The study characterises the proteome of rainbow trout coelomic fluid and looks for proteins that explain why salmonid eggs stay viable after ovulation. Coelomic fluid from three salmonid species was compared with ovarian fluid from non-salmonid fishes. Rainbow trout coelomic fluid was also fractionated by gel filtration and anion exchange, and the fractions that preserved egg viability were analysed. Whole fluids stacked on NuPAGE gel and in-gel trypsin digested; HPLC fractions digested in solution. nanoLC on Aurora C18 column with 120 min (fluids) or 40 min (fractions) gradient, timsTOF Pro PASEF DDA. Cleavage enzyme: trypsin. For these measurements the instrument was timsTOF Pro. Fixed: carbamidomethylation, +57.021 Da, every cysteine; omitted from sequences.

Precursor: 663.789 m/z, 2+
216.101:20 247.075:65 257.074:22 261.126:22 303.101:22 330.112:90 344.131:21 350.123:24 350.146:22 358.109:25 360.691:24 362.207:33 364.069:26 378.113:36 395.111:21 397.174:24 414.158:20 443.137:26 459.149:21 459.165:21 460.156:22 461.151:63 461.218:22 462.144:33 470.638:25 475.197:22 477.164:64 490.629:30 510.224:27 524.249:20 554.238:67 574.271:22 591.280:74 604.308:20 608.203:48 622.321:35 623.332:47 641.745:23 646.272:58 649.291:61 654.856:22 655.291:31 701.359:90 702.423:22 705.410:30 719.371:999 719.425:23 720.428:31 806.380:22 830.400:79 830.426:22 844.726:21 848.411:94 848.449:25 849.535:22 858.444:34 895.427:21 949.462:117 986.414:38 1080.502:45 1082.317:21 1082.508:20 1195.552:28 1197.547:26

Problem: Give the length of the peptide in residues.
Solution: Length: 11 residues.

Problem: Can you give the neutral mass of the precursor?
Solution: 1325.563 Da, where the mass equals 2 times (m/z − 1.00728).

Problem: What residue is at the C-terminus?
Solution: The residue is lysine (K).

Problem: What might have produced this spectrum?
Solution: MDMTEPPYSQK (very high)

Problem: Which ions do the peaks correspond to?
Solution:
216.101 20 unknown
247.075 65 b2
257.074 22 unknown
261.126 22 unknown
303.101 22 unknown
330.112 90 unknown
344.131 21 unknown
350.123 24 a3
350.146 22 unknown
358.109 25 unknown
360.691 24 unknown
362.207 33 y3
364.069 26 unknown
378.113 36 b3
395.111 21 unknown
397.174 24 unknown
414.158 20 unknown
443.137 26 unknown
459.149 21 unknown
459.165 21 unknown
460.156 22 unknown
461.151 63 b4-H2O
461.218 22 unknown
462.144 33 unknown
470.638 25 unknown
475.197 22 unknown
477.164 64 int. DMTE
490.629 30 unknown
510.224 27 unknown
524.249 20 unknown
554.238 67 unknown
574.271 22 unknown
591.280 74 unknown
604.308 20 y5-H2O
608.203 48 b5
622.321 35 y5
623.332 47 unknown
641.745 23 unknown
646.272 58 unknown
649.291 61 unknown
654.856 22 unknown
655.291 31 unknown
701.359 90 y6-H2O
702.423 22 unknown
705.410 30 unknown
719.371 999 y6
719.425 23 unknown
720.428 31 unknown
806.380 22 unknown
830.400 79 y7-H2O
830.426 22 unknown
844.726 21 unknown
848.411 94 y7
848.449 25 unknown
849.535 22 unknown
858.444 34 unknown
895.427 21 unknown
949.462 117 y8
986.414 38 unknown
1080.502 45 y9
1082.317 21 unknown
1082.508 20 unknown
1195.552 28 y10
1197.547 26 unknown

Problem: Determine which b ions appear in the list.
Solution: b2, b3 and b5.